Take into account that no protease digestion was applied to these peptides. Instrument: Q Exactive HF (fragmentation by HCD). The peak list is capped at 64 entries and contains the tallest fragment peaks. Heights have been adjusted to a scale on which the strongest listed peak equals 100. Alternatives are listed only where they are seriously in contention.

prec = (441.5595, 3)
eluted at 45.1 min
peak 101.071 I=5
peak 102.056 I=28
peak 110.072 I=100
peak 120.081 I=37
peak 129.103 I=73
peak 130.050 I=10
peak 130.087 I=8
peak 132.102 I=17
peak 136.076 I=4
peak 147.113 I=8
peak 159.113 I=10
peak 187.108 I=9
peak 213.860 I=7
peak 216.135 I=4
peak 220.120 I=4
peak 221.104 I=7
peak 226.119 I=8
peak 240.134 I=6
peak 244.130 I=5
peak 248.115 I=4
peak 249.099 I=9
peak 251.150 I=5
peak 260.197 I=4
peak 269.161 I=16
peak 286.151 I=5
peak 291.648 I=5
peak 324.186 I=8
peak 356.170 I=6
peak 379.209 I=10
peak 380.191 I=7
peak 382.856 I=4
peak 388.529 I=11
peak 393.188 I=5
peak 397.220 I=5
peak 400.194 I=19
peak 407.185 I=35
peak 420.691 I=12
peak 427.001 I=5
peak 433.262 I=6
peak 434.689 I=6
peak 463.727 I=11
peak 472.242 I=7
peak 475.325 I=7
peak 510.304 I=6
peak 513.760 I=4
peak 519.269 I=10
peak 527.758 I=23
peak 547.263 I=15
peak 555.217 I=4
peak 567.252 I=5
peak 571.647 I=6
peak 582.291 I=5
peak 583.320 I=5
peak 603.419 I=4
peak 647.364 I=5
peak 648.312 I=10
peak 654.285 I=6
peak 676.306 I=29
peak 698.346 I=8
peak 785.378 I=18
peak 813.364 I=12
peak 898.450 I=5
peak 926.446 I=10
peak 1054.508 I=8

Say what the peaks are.
132.10 -> y1; 269.16 -> y2; 397.22 -> y3; 510.30 -> y4; 647.36 -> y5; 324.19 -> y5++; 286.15 -> b2; 400.19 -> b3; 547.26 -> b4; 676.31 -> b5; 813.36 -> b6; 407.19 -> b6++; 926.45 -> b7; 463.73 -> b7++; 1054.51 -> b8; 527.76 -> b8++; 251.15 -> y2-H2O; 379.21 -> y3-H2O; 380.19 -> y3-NH3; 519.27 -> a4; 648.31 -> a5; 898.45 -> a7; 101.07 -> Q immonium; 102.06 -> E immonium; 110.07 -> H immonium; 120.08 -> F immonium

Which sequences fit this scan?
RENFEHIQHI
Estimated probability: 99%

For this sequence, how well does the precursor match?
Theory gives m/z 441.5582; the error is then +3.0 ppm.

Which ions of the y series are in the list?
y1, y2, y3, y4 and y5.

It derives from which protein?
Schlafen family member 11 (SLFN11, Q7Z7L1), residues 656 to 665.